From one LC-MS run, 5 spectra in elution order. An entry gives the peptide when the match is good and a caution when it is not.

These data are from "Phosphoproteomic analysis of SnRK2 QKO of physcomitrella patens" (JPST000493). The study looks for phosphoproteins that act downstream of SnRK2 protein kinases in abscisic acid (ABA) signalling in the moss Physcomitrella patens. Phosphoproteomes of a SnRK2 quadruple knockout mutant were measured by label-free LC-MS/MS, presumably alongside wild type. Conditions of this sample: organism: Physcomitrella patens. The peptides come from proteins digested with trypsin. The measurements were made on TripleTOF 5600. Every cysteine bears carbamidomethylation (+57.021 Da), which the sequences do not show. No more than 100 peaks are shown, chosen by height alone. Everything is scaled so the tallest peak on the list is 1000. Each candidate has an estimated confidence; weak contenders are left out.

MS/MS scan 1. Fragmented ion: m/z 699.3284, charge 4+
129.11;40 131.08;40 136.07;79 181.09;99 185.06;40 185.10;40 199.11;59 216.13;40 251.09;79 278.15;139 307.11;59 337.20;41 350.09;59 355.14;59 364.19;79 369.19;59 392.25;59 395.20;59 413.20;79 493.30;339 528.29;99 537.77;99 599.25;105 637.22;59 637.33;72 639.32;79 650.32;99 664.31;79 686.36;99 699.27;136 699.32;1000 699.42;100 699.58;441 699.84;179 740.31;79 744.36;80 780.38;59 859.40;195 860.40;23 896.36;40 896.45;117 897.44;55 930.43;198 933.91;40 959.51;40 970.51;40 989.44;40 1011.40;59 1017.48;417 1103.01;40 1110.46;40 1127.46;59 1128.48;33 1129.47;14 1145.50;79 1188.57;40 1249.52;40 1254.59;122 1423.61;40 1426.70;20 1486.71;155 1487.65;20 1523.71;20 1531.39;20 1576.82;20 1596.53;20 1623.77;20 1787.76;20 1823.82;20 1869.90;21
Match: RPRT[Phospho]PPSTTPTVDYQSADSEHLMK
Match probability: 70%
Other possibilities: RPRTPPSTT[Phospho]PTVDYQSADSEHLMK, 10%
Assigned peaks, taking the likeliest candidate: internal TP 199.11; y2 278.15; b3-H2O 392.25; internal PTVD 413.20; b4-H3PO4 493.30; y4 528.29; b9++ 537.77; y5-H2O 639.32; parent++++ 699.32; parent++++ M+1 699.58; y6 744.36; y7 859.40; y7 M+1 860.40; y8 930.43; y9 1017.48; y10-NH3 1128.48; b11-H2O 1254.59; y12 1423.61; b13 1486.71

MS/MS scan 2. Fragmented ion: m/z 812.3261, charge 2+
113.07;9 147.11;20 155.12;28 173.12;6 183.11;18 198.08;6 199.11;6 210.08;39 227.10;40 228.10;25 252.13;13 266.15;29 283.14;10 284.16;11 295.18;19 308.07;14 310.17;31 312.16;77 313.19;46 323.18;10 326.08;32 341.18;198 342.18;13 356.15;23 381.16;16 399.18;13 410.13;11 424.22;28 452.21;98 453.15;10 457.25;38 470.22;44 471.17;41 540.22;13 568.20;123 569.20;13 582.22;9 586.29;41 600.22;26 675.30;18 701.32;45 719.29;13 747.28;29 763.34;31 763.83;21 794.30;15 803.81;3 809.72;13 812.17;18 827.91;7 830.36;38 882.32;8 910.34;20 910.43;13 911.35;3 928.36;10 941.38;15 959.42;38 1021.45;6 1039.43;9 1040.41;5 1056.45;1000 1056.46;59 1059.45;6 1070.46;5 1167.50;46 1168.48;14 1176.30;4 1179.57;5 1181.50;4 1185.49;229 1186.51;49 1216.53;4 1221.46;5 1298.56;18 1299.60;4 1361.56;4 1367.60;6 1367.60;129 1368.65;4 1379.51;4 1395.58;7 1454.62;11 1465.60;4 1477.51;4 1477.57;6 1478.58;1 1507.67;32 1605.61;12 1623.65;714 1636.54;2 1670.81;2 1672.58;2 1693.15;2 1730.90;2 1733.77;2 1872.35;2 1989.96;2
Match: ASS[Phospho]IEPEEDEFYK
Match probability: 80%
Other possibilities: AS[Phospho]SIEPEEDEFYK, 15%
Assigned peaks, taking the likeliest candidate: y1 147.11; b3-H3PO4 228.10; b3-H2O 308.07; y2 310.17; b3 326.08; b4-H3PO4 341.18; internal S[Phospho]IE 410.13; y3 457.25; b5-H3PO4 470.22; internal PEED 471.17; b5 568.20; b5 M+1 569.20; y4 586.29; y5 701.32; parent-H3PO4++ 763.34; b7 794.30; parent-NH3++ 803.81; y6 830.36; y7-H2O 941.38; y7 959.42; y8-NH3 1039.43; y8 1056.45; y9-H2O 1167.50; y9-NH3 1168.48; y9 1185.49; y10 1298.56; y11-H3PO4 1367.60; y12-H3PO4 1454.62; y11 1465.60; parent 1623.65

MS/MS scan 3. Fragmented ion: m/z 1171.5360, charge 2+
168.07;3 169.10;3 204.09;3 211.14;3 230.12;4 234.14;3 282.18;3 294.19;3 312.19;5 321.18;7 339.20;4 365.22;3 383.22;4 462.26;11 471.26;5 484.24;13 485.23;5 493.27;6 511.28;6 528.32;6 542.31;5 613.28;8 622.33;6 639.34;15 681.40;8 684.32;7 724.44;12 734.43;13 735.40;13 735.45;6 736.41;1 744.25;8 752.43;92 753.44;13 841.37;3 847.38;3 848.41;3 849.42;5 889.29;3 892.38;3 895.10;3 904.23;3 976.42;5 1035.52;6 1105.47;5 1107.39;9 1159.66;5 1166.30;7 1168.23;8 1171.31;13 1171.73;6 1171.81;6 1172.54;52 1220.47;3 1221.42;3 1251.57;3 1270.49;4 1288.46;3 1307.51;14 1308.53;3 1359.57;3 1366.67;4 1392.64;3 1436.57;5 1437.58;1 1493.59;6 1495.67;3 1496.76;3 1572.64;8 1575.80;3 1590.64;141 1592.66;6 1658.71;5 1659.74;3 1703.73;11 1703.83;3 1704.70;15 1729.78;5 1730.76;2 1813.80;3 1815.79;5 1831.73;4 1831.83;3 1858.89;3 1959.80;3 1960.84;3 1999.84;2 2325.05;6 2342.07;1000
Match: APITQQLPGESDEEYAEYSSK
Match probability: 60%
Assigned peaks: b3 282.18; y3 321.18; internal QLP 339.20; b4-H2O 365.22; b4 383.22; internal ITQQ 471.26; y4 484.24; b5-H2O 493.27; b5 511.28; y5 613.28; b6-NH3 622.33; b6 639.34; y6 684.32; b7-H2O 734.43; b7-NH3 735.40; b7 752.43; b7 M+1 753.44; y7 847.38; y8 976.42; y9 1105.47; y10 1220.47; y11 1307.51; b13 1366.67; y12 1436.57; y12 M+1 1437.58; y13 1493.59; b14 1495.67; y14-H2O 1572.64; y14 1590.64; y15 1703.73; b16 1729.78; y16-H2O 1813.80; y17 1959.80; parent 2342.07

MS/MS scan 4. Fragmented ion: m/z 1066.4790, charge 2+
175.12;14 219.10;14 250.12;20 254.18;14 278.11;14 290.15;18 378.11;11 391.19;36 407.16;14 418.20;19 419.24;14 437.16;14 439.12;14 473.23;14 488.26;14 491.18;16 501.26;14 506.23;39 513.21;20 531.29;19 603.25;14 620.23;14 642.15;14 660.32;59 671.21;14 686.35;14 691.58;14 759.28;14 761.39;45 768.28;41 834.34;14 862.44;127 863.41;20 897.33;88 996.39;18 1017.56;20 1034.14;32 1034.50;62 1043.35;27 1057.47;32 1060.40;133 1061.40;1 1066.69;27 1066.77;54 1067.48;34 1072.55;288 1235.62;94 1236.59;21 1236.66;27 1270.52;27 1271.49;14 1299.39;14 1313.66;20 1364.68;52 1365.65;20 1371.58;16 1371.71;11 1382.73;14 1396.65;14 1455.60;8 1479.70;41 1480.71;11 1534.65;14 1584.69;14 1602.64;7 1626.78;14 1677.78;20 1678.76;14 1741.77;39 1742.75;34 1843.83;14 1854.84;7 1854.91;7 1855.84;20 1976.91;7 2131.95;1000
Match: NYIDM[Oxidation]DEYPITTELQDR
Match probability: 99%
Formula: C91H138N22O35S | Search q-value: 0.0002
Assigned peaks: y1 175.12; a2 250.12; b2 278.11; y8++ 488.26; internal IDM[Oxidation]D 491.18; b4 506.23; y4 531.29; y5 660.32; y6 761.39; b6 768.28; y7 862.44; b7 897.33; b8-NH3 1043.35; parent-H2O++ 1057.47; b8 1060.40; b8 M+1 1061.40; y9 1072.55; y10 1235.62; b10 1270.52; y11 1364.68; b11 1371.58; b12-NH3 1455.60; y12 1479.70; y12 M+1 1480.71; y14 1741.77; y15 1854.84; parent 2131.95

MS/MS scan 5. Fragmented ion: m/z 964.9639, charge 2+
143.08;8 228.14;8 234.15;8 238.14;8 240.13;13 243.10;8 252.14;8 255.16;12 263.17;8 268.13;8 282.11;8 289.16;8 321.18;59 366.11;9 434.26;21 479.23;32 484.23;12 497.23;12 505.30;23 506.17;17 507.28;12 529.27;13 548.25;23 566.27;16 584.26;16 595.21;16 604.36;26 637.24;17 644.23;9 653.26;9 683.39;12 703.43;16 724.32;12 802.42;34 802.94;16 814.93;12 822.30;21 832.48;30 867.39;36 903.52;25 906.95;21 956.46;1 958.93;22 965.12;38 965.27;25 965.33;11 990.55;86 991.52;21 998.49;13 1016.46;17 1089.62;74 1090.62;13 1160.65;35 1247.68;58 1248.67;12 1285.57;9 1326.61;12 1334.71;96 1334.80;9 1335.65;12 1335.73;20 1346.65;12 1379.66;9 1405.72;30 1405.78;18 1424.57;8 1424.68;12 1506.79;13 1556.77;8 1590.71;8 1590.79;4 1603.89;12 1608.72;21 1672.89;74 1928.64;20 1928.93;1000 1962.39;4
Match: ASS[Phospho]PTASSAVSAEVVAISSK
Match probability: 85%
Other possibilities: AS[Phospho]SPTASSAVSAEVVAISSK, 10%
Formula: C77H134N21O34P
Assigned peaks, taking the likeliest candidate: y2 234.15; y3 321.18; internal S[Phospho]PT 366.11; y4 434.26; b6-H3PO4 497.23; y5 505.30; b5-H2O 506.17; b7-H3PO4 584.26; b6 595.21; y6 604.36; y7 703.43; y17++ 802.42; b9-H2O 822.30; y8 832.48; y9 903.52; parent-NH3++ 956.46; y10 990.55; y11 1089.62; y11 M+1 1090.62; y12 1160.65; y13 1247.68; y14 1334.71; y14 M+1 1335.73; y15 1405.72; y16 1506.79; b17 1608.72; y18-H3PO4 1672.89; parent 1928.93